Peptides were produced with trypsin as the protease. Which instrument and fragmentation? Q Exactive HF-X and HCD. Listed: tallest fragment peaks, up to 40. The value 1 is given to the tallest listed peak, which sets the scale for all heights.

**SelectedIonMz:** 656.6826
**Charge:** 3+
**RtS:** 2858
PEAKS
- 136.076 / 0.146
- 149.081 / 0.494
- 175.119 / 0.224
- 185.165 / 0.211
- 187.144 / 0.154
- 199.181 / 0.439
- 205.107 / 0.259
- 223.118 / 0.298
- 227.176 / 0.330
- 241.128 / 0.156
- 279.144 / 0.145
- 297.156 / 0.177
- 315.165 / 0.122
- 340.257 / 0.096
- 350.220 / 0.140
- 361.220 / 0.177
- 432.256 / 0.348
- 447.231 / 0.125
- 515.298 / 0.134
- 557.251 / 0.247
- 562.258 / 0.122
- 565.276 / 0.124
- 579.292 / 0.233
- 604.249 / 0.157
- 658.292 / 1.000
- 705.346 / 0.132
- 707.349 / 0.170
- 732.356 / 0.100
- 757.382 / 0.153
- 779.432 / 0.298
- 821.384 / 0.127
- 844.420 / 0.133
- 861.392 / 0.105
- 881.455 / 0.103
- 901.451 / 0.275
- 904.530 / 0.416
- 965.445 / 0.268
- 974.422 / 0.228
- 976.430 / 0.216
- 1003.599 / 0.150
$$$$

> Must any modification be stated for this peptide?
Yes. On the peptide: oxidation on M14.

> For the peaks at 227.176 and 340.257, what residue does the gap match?
The match is leucine or isoleucine (L/I): gap 113.081, residue mass 113.084.

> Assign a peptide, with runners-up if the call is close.
ILIVHVDNVGSNQM[+15.9949]ASVR
ID confidence: almost certain, 99%
Lower-ranked matches: nothing close

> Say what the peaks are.
y1 (175.12), y3 (361.22), y4 (432.26), y5 (579.29), y6 (707.35), y7 (821.38), y9 (965.45), b2 (227.18), b3 (340.26), b8 (904.53), b9 (1003.60), y5-NH3 (562.26), y9-CH4SO (901.45), a2 (199.18), internal-IVH (350.22)

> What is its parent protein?
60S acidic ribosomal protein P0 (PF3D7_1130200, Q8II61), residues 27 to 44.

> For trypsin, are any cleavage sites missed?
Zero missed sites.